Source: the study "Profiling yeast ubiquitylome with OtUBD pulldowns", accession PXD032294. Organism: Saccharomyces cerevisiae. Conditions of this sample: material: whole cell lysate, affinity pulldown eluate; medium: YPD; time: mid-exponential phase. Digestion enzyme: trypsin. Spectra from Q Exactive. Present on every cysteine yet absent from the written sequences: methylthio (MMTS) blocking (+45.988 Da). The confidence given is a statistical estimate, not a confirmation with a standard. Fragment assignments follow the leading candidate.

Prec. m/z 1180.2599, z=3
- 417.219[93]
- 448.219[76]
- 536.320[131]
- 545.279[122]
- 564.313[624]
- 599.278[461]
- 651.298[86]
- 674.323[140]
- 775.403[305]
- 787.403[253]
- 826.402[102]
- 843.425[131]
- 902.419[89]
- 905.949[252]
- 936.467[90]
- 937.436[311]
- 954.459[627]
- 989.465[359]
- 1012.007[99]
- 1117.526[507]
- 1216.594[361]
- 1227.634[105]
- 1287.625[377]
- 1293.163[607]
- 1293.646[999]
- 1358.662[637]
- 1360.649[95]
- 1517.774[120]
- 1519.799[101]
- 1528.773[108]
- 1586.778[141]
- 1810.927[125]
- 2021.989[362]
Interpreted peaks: y3 = 417.219, y4 = 545.279, y5 = 674.323, y6 = 787.403, y7 = 902.419, y8 = 989.465, y9 = 1117.526, y10 = 1216.594, y11 = 1287.625, y12 = 1358.662, y14 = 1528.773, y17 = 1810.927, y17++ = 905.949, y19 = 2021.989, y25++ = 1293.163, b8 = 826.402, b9 = 954.459, b15 = 1517.774, b6-NH3 = 651.298, b9-H2O = 936.467, b9-NH3 = 937.436, int PPGVNV = 564.313, int PSQSAQ = 599.278
Possible sequences: {"LNQPSQSAQPPGVNVPNPQGGIAAVQSDLEQNQR": "highly likely"}
Modifications: none
Precursor error: +0.5 ppm
Species: Saccharomyces cerevisiae
Measured neutral mass: 3537.758 Da
Order not fixed by the main ion series: L1-A8, P10-V15, P16-N17, P18-G20, G21-I22, N32-R34